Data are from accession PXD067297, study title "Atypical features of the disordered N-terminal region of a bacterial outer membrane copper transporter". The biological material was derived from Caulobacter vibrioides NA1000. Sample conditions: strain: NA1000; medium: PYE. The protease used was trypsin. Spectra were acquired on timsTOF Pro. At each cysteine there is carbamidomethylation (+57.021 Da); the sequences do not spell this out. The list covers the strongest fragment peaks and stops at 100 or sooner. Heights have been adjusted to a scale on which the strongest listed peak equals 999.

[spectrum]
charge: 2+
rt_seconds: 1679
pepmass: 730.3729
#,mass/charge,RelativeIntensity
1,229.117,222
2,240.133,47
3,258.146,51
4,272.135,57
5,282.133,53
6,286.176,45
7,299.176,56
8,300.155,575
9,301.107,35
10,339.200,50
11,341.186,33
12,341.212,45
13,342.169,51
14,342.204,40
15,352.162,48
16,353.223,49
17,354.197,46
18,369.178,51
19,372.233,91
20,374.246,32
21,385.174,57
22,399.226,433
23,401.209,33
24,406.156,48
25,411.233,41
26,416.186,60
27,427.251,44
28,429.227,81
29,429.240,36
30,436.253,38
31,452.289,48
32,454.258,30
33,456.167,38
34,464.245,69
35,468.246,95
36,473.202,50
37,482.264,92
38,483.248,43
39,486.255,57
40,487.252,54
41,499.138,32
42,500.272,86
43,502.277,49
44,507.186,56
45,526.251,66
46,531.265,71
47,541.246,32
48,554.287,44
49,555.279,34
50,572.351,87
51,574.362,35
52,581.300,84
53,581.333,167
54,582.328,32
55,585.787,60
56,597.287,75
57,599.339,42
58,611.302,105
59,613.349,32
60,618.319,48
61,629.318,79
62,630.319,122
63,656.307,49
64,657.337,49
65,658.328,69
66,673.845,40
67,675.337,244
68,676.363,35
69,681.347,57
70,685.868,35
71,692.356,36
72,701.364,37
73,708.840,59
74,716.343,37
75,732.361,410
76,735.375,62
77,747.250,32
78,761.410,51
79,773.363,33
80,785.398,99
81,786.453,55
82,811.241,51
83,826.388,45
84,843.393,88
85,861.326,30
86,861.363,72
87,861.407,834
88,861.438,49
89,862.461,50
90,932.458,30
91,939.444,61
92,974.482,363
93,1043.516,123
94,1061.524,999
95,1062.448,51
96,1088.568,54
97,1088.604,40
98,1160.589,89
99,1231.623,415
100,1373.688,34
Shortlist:
1. VEAVSIEGGDTLNR (0.99)
Modifications: none; Mass error: -0.1 ppm; Explained intensity: 59%; Cleavages seen: 8 of 13; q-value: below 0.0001; Protein match: Quinone oxidoreductase (CCNA_01640, A0A0H3C737); Observed mass: 1458.731 Da; Stretches of unproven order: V1-E2, D10-R14
Fragment annotation:
mz,ion
618.319,y_5
675.337,y_6
732.361,y_7
861.407,y_8
974.482,y_9
1061.524,y_10
531.265,y_10 2+
1160.589,y_11
1231.623,y_12
229.117,b_2
300.155,b_3
399.226,b_4
486.255,b_5
599.339,b_6
785.398,b_8
272.135,y_2-NH3
657.337,y_6-H2O
843.393,y_8-H2O
1043.516,y_10-H2O
468.246,b_5-H2O
581.333,b_6-H2O
939.444,b_10-H2O
240.133,internal AVS-H2O
258.146,internal AVS